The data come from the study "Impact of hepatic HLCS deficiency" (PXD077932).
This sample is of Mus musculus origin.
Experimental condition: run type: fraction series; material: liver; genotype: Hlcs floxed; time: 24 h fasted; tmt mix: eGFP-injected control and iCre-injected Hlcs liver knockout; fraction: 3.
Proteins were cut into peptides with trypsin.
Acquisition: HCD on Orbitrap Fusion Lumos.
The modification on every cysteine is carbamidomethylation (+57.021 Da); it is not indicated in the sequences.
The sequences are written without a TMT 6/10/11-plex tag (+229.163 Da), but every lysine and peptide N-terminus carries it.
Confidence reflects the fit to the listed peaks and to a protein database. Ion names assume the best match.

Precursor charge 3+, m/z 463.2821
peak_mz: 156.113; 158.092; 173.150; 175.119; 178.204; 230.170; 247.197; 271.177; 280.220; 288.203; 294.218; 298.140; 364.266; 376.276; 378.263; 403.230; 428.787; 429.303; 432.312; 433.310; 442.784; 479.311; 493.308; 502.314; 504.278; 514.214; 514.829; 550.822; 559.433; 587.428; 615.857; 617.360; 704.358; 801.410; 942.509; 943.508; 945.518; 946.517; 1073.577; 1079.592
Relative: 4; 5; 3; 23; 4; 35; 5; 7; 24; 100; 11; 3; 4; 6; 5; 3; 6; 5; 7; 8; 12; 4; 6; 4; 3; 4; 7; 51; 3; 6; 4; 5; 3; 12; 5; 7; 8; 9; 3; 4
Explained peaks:
158.092 → y1-NH3
175.119 → y1
230.170 → whole tag
271.177 → y2-NH3
288.203 → y2
294.218 → b1^2+
298.140 → int PAE
378.263 → b3^2+
403.230 → y3
442.784 → b4^2+
493.308 → b5^2+
504.278 → y4
514.214 → int PAETN[Deamidated]
550.822 → b6^2+
559.433 → a1
587.428 → b1
704.358 → y6
801.410 → y7
Putative peptide: KPAETN[Deamidated]LR
Certainty: 99%
Mods: deamidation on N6 | Chemical formula: C55[13C]8H108N14[15N]2O18 | Theoretical neutral mass: 1386.8237 Da | Matched intensity: 68% | Bond coverage: 7 of 7